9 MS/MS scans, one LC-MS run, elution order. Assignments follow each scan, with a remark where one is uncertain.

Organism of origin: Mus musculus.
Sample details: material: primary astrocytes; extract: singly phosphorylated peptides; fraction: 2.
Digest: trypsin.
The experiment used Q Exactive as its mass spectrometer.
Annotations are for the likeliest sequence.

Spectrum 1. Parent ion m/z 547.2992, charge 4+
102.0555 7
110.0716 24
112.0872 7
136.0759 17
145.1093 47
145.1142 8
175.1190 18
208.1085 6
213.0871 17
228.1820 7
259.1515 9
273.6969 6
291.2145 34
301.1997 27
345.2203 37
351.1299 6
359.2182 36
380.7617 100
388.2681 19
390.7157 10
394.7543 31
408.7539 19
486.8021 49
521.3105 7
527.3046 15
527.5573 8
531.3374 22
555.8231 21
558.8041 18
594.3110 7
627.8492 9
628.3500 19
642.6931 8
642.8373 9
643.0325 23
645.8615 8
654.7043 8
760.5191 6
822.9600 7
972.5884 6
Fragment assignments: 110.07 imm(H); 112.09 imm(R-NH3); 136.08 imm(Y); 145.11 intact tag; 213.09 internal PD; 291.21 y1+; 359.22 b3++; 380.76 y5++; 408.75 b4++; 486.80 y7++; 521.31 y8-H3PO4++; 531.34 y3-NH3+; 558.80 b8-H3PO4++; 760.52 y5+; 972.59 y7+
Top candidate: [iTRAQ4plex]-HK[iTRAQ4plex]YVSGSS[Phospho]PDLVTRK[iTRAQ4plex]
Est. probability: 0.90
Next best: nothing close
Modified residues: an iTRAQ 4-plex tag on the N-terminus, an iTRAQ 4-plex tag on K2, phosphorylation on S8 and an iTRAQ 4-plex tag on K15; Precursor error: +2.5 ppm

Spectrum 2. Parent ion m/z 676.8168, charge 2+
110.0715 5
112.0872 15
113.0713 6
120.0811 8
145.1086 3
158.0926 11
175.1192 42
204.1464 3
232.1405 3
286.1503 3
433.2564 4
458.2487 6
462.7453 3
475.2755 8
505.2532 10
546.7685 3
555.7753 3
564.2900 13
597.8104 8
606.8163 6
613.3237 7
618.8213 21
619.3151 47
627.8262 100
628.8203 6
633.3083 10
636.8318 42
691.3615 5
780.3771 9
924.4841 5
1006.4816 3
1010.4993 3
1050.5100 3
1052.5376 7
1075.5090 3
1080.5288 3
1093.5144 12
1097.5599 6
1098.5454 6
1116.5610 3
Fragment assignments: 112.09 imm(R-NH3); 120.08 imm(F); 145.11 intact tag; 158.09 y1-NH3+; 175.12 y1+; 204.15 a1+; 232.14 b1+; 286.15 y3-NH3+; 458.25 b3-NH3+; 475.28 b3+; 505.25 b9-H3PO4++; 564.29 y6+; 627.83 parent-H3PO4++; 633.31 y7-H3PO4+; 691.36 b5-H3PO4+; 780.38 y8-H3PO4+; 1080.53 b10-H3PO4+
Top candidate: [iTRAQ4plex]-SSRFS[Phospho]GGFGAR
Est. probability: 0.99
Next best: nothing close
Modified residues: an iTRAQ 4-plex tag on the N-terminus and phosphorylation on S5; Precursor error: +2.5 ppm

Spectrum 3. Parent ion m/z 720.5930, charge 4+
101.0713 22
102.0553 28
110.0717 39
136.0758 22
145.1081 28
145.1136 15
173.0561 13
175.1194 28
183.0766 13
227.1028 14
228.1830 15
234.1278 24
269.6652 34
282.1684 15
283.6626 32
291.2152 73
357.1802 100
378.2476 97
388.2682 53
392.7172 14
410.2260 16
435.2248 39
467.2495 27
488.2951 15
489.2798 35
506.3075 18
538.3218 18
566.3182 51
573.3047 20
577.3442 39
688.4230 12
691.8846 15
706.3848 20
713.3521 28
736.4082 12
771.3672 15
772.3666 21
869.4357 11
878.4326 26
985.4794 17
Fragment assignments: 101.07 imm(Q); 102.06 imm(E); 110.07 imm(H); 136.08 imm(Y); 145.11 intact tag; 173.06 internal GD; 234.13 b3++; 282.17 b1+; 283.66 b4++; 291.22 y1+; 357.18 b5++; 378.25 y2+; 410.23 b2+; 435.22 b7++; 467.25 b3+; 488.30 y3-H2O+; 489.28 y3-NH3+; 506.31 y3+; 538.32 a4+; 566.32 b4+; 577.34 y4+; 706.38 y5+; 713.35 b5+; 869.44 b7+; 878.43 y7+; 985.48 y16-H3PO4++
Top candidate: [iTRAQ4plex]-HQGVM[Oxidation]VGMGQK[iTRAQ4plex]DS[Phospho]YVGDEAQSK[iTRAQ4plex]
Est. probability: 0.90
Next best: [iTRAQ4plex]-HQGVM[Oxidation]VGMGQK[iTRAQ4plex]DSY[Phospho]VGDEAQSK[iTRAQ4plex] (0.05)
Modified residues: an iTRAQ 4-plex tag on the N-terminus, oxidation on M5, an iTRAQ 4-plex tag on K11, phosphorylation on S13 and an iTRAQ 4-plex tag on K22; Precursor error: +2.5 ppm; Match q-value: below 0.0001

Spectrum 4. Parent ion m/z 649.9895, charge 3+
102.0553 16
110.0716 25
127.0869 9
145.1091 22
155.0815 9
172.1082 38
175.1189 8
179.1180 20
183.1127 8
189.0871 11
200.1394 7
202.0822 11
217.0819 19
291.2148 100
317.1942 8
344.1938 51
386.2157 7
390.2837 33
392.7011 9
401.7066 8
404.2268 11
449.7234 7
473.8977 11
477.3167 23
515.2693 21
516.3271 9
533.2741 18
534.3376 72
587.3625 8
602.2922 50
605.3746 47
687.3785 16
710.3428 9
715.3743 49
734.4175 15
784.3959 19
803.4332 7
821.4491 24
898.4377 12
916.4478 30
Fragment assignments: 102.06 imm(E); 145.11 intact tag; 189.09 internal SE-CO; 202.08 internal SN; 217.08 internal SE; 291.21 y1+; 317.19 b2+; 386.22 b3-H2O+; 390.28 y2+; 404.23 b3+; 477.32 y3+; 516.33 y4-H2O+; 533.27 b4+; 534.34 y4+; 587.36 y5-H2O+; 602.29 b5-H3PO4+; 605.37 y5+; 715.37 b6-H3PO4+; 734.42 y6+; 803.43 y7-H2O+; 821.45 y7+; 916.45 b8-H3PO4+
Top candidate: [iTRAQ4plex]-TASES[Phospho]ISNLSEAGSVK[iTRAQ4plex]
Est. probability: 0.95
Next best: nothing close
Modified residues: an iTRAQ 4-plex tag on the N-terminus, phosphorylation on S5 and an iTRAQ 4-plex tag on K16; Precursor error: +1.3 ppm; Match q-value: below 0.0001

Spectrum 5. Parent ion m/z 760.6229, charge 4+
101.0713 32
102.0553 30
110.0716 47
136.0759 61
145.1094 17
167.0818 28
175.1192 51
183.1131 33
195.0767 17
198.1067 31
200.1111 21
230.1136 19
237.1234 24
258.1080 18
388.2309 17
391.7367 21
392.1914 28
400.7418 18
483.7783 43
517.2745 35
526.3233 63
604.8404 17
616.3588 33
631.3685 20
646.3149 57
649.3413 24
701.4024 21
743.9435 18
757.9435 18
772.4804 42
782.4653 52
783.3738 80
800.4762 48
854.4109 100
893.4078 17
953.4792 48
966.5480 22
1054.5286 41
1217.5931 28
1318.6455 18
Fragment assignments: 101.07 imm(Q); 102.06 imm(E); 110.07 imm(H); 136.08 imm(Y); 145.11 intact tag; 175.12 y1+; 230.11 internal TQ; 258.11 internal QE; 388.23 y3+; 391.74 b6-H2O++; 392.19 y6++; 400.74 b6++; 483.78 b8-H3PO4++; 517.27 y4+; 604.84 b10-H3PO4++; 646.31 y5+; 772.48 a6+; 782.47 b6-H2O+; 783.37 y6+; 800.48 b6+; 854.41 y7+; 953.48 y8+; 966.55 b8-H3PO4+; 1054.53 y9+; 1217.59 y10+; 1318.65 y11+
Top candidate: [iTRAQ4plex]-RPLTTSPS[Phospho]LEGTQETYTVAHEENVR
Est. probability: 0.85
Next best: [iTRAQ4plex]-RPLTTS[Phospho]PSLEGTQETYTVAHEENVR (0.05)
Modified residues: an iTRAQ 4-plex tag on the N-terminus and phosphorylation on S8; Precursor error: +5.2 ppm; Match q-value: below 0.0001

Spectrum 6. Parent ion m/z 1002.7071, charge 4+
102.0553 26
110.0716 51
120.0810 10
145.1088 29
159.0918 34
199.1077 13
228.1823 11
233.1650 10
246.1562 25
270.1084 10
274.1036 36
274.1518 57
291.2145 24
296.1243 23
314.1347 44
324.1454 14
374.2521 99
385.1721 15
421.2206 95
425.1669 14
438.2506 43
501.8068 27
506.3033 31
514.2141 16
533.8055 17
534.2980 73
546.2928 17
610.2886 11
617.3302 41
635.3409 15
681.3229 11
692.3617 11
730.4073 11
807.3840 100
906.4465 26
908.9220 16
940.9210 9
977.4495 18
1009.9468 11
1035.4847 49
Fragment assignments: 102.06 imm(E); 110.07 imm(H); 120.08 imm(F); 145.11 intact tag; 159.09 imm(W); 246.16 a1+; 274.15 b1+; 291.21 y1+; 421.22 b2+; 438.25 y2+; 501.81 y7-CH4SO++; 506.30 a3+; 533.81 y7++; 534.30 b3+; 546.29 y4-CH4SO+; 610.29 y4+; 617.33 b4-H2O+; 635.34 b4+; 681.32 y5+; 692.36 b5+; 807.38 b6+; 906.45 y13++; 940.92 y14-H3PO4++; 1035.48 b8+
Top candidate: [iTRAQ4plex]-EFITGDVEPTDAESAWHS[Phospho]ENEEEDK[iTRAQ4plex]LAGDM[Oxidation]K[iTRAQ4plex]
Est. probability: 0.45
Next best: [iTRAQ4plex]-EFITGDVEPTDAES[Phospho]AWHSENEEEDK[iTRAQ4plex]LAGDM[Oxidation]K[iTRAQ4plex] (0.25); [iTRAQ4plex]-EFITGDVEPT[Phospho]DAESAWHSENEEEDK[iTRAQ4plex]LAGDM[Oxidation]K[iTRAQ4plex] (0.15)

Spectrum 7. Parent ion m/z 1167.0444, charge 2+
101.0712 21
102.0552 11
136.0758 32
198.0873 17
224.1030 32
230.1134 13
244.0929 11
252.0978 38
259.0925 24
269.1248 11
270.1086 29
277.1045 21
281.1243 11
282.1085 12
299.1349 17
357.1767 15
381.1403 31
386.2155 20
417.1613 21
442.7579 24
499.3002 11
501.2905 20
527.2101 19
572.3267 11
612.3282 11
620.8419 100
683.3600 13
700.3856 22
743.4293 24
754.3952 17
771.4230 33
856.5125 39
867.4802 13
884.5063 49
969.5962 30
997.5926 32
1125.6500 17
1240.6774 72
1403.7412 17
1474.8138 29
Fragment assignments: 101.07 imm(Q); 102.06 imm(E); 136.08 imm(Y); 230.11 internal TQ; 244.09 internal QD; 259.09 y2-H2O+; 277.10 y2+; 357.18 internal LQD; 417.16 y4-H2O+; 501.29 b3+; 572.33 b4+; 612.33 b10-NH3++; 620.84 b10++; 683.36 b5-NH3+; 700.39 b5+; 743.43 a6+; 754.40 b6-NH3+; 771.42 b6+; 856.51 a7+; 867.48 b7-NH3+; 884.51 b7+; 969.60 a8+; 997.59 b8+; 1125.65 b9+; 1240.68 b10+; 1403.74 b11+
Top candidate: [iTRAQ4plex]-RAEAQALLQDYVS[Phospho]TQSAEE
Est. probability: 0.45
Next best: [iTRAQ4plex]-RAEAQALLQDYVSTQS[Phospho]AEE (0.40); [iTRAQ4plex]-RAEAQALLQDYVST[Phospho]QSAEE (0.10)

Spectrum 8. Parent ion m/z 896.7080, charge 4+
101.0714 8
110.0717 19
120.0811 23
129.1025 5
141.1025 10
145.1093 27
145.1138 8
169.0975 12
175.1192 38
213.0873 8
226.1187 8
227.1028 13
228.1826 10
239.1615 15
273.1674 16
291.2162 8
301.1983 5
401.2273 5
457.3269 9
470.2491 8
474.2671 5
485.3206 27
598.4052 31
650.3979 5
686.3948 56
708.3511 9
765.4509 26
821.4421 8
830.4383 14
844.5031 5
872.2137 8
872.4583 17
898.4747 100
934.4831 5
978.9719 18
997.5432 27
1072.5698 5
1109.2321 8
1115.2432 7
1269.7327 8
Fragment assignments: 101.07 imm(Q); 120.08 imm(F); 145.11 intact tag; 175.12 y1+; 213.09 internal PD; 227.10 internal PE; 273.17 b1+; 401.23 b2+; 470.25 b3-H3PO4+; 686.39 y7+; 708.35 b12-H3PO4++; 765.45 y13++; 872.21 parent-H3PO4++++; 872.46 parent-H3PO4++++ isotope; 898.47 y9+; 978.97 b17-H3PO4++; 997.54 y10+; 1269.73 y11+
Top candidate: [iTRAQ4plex]-QQS[Phospho]TGSDRLSQTPESLDFLK[iTRAQ4plex]VPDQGVAGVR
Est. probability: 0.50
Next best: [iTRAQ4plex]-QQSTGSDRLSQT[Phospho]PESLDFLK[iTRAQ4plex]VPDQGVAGVR (0.15); [iTRAQ4plex]-QQSTGS[Phospho]DRLSQTPESLDFLK[iTRAQ4plex]VPDQGVAGVR (0.10); [iTRAQ4plex]-QQSTGSDRLS[Phospho]QTPESLDFLK[iTRAQ4plex]VPDQGVAGVR (0.05)

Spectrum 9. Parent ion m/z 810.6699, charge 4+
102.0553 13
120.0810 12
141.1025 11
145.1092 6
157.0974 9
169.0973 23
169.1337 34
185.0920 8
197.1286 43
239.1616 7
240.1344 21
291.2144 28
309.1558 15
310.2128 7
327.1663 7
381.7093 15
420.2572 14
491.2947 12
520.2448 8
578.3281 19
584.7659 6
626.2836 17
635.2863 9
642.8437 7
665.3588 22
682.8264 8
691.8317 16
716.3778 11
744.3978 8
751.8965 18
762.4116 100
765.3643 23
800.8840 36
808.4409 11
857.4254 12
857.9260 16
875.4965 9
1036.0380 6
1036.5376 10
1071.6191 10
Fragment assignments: 102.06 imm(E); 120.08 imm(F); 141.10 internal PA-CO; 145.11 intact tag; 157.10 internal PS-CO; 169.10 internal PA; 169.13 internal PV-CO; 185.09 internal PS; 197.13 internal PV; 240.13 internal PAA; 291.21 y1+; 310.21 internal PVI; 327.17 internal PAAS; 381.71 y6++; 420.26 y2+; 491.29 y3+; 520.24 b8++; 578.33 y4+; 584.77 b9++; 626.28 b10-H2O++; 635.29 b10++; 642.84 b11-H3PO4++; 665.36 y5+; 682.83 b11-H2O++; 691.83 b11++; 716.38 b12-H3PO4++; 744.40 y6-H2O+; 751.90 b13-H3PO4++; 762.41 y6+; 765.36 b12++; 800.88 b13++; 808.44 b14-H3PO4++; 857.43 b14++; 857.93 b14++ isotope; 875.50 y7+; 1036.04 b19-H3PO4++; 1036.54 b19-H3PO4++ isotope; 1071.62 y9+
Top candidate: [iTRAQ4plex]-RRGSGS[Phospho]VDETLFALPAASEPVIPSSAEK[iTRAQ4plex]
Est. probability: 0.65
Next best: [iTRAQ4plex]-RRGS[Phospho]GSVDETLFALPAASEPVIPSSAEK[iTRAQ4plex] (0.35)